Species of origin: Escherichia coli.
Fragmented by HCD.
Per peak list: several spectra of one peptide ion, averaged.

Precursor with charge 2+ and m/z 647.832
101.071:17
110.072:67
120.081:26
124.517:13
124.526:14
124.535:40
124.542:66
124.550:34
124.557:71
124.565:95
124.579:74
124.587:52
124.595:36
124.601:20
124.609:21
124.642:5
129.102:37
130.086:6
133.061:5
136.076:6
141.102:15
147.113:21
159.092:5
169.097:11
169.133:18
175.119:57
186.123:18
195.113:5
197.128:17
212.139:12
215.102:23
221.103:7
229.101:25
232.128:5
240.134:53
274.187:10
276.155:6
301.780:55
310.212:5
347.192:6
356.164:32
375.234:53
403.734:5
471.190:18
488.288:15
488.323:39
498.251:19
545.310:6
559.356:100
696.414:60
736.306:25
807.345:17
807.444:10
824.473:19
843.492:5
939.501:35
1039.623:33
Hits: {"C[Pyro-carbamidomethyl]IVDQHAITVR": "almost certain, 99%"}
Modified residues: cyclised carbamidomethylation on C1
Explained intensity: 38%
Cleavages seen: 8 of 10
Taxon: Escherichia coli
Residues the ladder does not order: C1-V3
Ions assigned:
101.071:17 = Q immonium
110.072:67 = H immonium
120.081:26 = unknown
124.517:13 = unknown
124.526:14 = unknown
124.535:40 = unknown
124.542:66 = unknown
124.550:34 = unknown
124.557:71 = unknown
124.565:95 = unknown
124.579:74 = unknown
124.587:52 = unknown
124.595:36 = unknown
124.601:20 = unknown
124.609:21 = unknown
124.642:5 = unknown
129.102:37 = unknown
130.086:6 = unknown
133.061:5 = unknown
136.076:6 = unknown
141.102:15 = unknown
147.113:21 = unknown
159.092:5 = unknown
169.097:11 = unknown
169.133:18 = unknown
175.119:57 = y1
186.123:18 = unknown
195.113:5 = unknown
197.128:17 = unknown
212.139:12 = unknown
215.102:23 = unknown
221.103:7 = unknown
229.101:25 = a2
232.128:5 = unknown
240.134:53 = unknown
274.187:10 = y2
276.155:6 = unknown
301.780:55 = unknown
310.212:5 = unknown
347.192:6 = unknown
356.164:32 = b3
375.234:53 = y3
403.734:5 = y7-H2O²⁺
471.190:18 = b4
488.288:15 = unknown
488.323:39 = y4
498.251:19 = unknown
545.310:6 = unknown
559.356:100 = y5
696.414:60 = y6
736.306:25 = b6
807.345:17 = b7
807.444:10 = y7-NH3
824.473:19 = y7
843.492:5 = unknown
939.501:35 = y8
1039.623:33 = unknown